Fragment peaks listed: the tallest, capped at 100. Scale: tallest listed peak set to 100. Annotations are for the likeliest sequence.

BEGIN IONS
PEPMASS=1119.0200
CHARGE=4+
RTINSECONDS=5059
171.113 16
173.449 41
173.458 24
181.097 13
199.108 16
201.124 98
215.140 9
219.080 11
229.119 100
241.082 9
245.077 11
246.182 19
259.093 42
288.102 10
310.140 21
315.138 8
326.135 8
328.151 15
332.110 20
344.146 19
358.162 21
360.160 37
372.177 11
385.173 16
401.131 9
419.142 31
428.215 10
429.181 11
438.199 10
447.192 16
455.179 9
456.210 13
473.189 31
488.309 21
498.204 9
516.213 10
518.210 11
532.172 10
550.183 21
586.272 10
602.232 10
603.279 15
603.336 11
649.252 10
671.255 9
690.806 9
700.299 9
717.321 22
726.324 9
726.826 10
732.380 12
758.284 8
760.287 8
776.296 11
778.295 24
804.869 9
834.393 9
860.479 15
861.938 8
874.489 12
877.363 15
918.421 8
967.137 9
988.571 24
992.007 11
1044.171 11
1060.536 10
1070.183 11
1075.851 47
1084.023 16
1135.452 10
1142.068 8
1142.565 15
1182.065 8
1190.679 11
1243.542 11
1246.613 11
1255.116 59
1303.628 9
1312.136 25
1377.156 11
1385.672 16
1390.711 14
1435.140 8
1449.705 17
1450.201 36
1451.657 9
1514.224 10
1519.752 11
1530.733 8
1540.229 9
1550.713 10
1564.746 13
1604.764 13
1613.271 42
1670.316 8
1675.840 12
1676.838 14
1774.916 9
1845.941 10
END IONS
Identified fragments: 246.18 is y2, 488.31 is y4, 603.34 is y5, 732.38 is y6, 860.48 is y7, 988.57 is y8, 1390.71 is y12, 1519.75 is y13, 1675.84 is y15, 1774.92 is y16, 1845.94 is y17, 992.01 is y18²⁺, 1060.54 is y19²⁺, 1142.07 is y20²⁺, 1255.12 is y22²⁺, 1312.14 is y23²⁺, 1385.67 is y24²⁺, 1449.71 is y26²⁺, 1514.22 is y27²⁺, 1564.75 is y28²⁺, 1613.27 is y29²⁺, 1075.85 is y29³⁺, 229.12 is b2, 360.16 is b3, 447.19 is b4, 778.30 is b7, 877.36 is b8, 1135.45 is b10, 1246.61 is y22-NH3²⁺, 1303.63 is y23-NH3²⁺, 1377.16 is y24-NH3²⁺, 1604.76 is y29-NH3²⁺, 429.18 is b4-H2O, 516.21 is b5-H2O, 760.29 is b7-H2O, 201.12 is a2, 171.11 is internal AV, 181.10 is internal PT-H2O, 199.11 is internal PT, 219.08 is internal MS, 241.08 is internal EE-H2O, 245.08 is internal ED, 259.09 is internal EE, 310.14 is internal PTE-H2O, 326.14 is internal EDV-H2O, 328.15 is internal PTE, 332.11 is internal SED, 344.15 is internal EDV, 358.16 is internal VEE, 372.18 is internal EEI, 385.17 is internal PTEG, 419.14 is internal SSED, 456.21 is internal PTEGA, 473.19 is internal EDVE, 603.28 is internal PTEGAF, 1142.57 is y20²⁺ 13C, 1450.20 is y26²⁺ 13C, 1676.84 is y15 13C
Leading candidate: DIMSSEDVEEIPTEGAFNPEYHHAVGVEASEDKKEDEIVK
P(correct): 99%
Mods: none | Molecular formula: C192H294N48O73S | Calculated mass: 4472.0489 Da | Intensity explained: 72% | Backbone bonds with an ion: 27 of 39 | Source protein: Protein GrpE (grpE, D5RES1) | Location: 139-178 | Protein's organism: Fusobacterium nucleatum

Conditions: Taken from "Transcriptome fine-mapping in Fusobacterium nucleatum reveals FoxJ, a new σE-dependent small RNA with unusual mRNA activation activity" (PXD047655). The analysed material came from Fusobacterium nucleatum subsp. nucleatum ATCC 23726. The proteins had been digested by trypsin. Instrument = Orbitrap Fusion; fragmentation = HCD.